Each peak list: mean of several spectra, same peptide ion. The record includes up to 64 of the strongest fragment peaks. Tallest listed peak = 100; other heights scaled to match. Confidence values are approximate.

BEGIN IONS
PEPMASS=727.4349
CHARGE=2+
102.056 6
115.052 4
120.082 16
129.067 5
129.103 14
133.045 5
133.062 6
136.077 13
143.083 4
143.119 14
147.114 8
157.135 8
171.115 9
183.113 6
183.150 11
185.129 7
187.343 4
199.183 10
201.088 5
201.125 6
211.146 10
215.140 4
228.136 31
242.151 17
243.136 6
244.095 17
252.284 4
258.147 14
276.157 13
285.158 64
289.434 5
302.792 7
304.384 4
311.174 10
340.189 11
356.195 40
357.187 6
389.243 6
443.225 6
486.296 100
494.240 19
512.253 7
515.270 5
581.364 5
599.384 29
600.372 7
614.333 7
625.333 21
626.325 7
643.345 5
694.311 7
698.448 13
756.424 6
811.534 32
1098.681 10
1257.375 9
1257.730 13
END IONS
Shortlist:
  [Carbamyl]-ALGASSILVLPIEK (confidence 99%)
Modifications: carbamylation on the N-terminus
Elemental formula: C66H116N16O20
Theoretical neutral mass: 1452.8552 Da
Intensity explained: 72%
Source protein: ATP phosphoribosyltransferase (hisG, P60757)
Position in protein: 283-296
Organism: Escherichia coli
Order not shown by the fragments: S6-I7
Labelled peaks:
  486.296 y4
  285.158 b3
  356.195 b4
  811.534 y7
  228.136 b2
  599.384 y5
  625.333 b7-H2O
  242.151 int LGA
  143.119 int LG-CO
  258.147 y2-H2O
  129.103 y1-H2O
  276.157 y2
  698.448 y6
  340.189 int PIE
  183.150 int LP-CO
  1098.681 y10
  211.146 int LP
  171.115 int LG
  147.114 y1
  512.253 b6-H2O
  756.424 b8
  443.225 b5
  243.136 int IE
  102.056 E immonium
  201.125 int SI
  389.243 y3
  183.113 int SI-H2O
  581.364 y5-H2O
  643.345 b7
  129.067 int GA
  115.052 b1
  215.140 int IE-CO

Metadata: The sample was taken from Escherichia coli. Precursors were fragmented using HCD.